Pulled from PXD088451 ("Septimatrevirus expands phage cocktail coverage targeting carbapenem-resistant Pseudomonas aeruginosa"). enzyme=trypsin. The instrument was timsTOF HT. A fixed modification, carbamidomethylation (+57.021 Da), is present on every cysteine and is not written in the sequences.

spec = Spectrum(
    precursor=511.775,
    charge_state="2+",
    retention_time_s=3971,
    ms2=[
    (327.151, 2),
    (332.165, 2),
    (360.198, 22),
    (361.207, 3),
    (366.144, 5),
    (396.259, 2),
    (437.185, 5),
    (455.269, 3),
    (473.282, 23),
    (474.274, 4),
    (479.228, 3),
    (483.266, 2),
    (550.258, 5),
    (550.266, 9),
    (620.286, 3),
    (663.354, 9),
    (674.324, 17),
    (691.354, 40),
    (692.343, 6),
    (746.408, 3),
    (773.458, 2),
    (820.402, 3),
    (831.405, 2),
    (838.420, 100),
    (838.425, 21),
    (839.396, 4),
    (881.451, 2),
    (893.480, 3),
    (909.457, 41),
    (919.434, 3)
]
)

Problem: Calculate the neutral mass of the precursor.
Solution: It comes to 1021.535 Da, via (m/z − 1.00728) × 2.

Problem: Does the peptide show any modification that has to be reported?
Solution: Yes, it has dioxidation on W4.

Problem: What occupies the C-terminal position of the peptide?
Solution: It is arginine (R).

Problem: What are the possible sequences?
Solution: LAFW[Dioxidation]IANR (0.90)

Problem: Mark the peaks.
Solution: 360.20 is y3; 366.14 is int. FW[Dioxidation]; 437.19 is int. AFW[Dioxidation]; 455.27 is y4-H2O; 473.28 is y4; 479.23 is int. FW[Dioxidation]I; 550.27 is b4; 663.35 is b5; 674.32 is y5-NH3; 691.35 is y5; 831.41 is b7-NH3; 838.42 is y6; 909.46 is y7

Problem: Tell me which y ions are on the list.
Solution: y3, y4, y5, y6 and y7.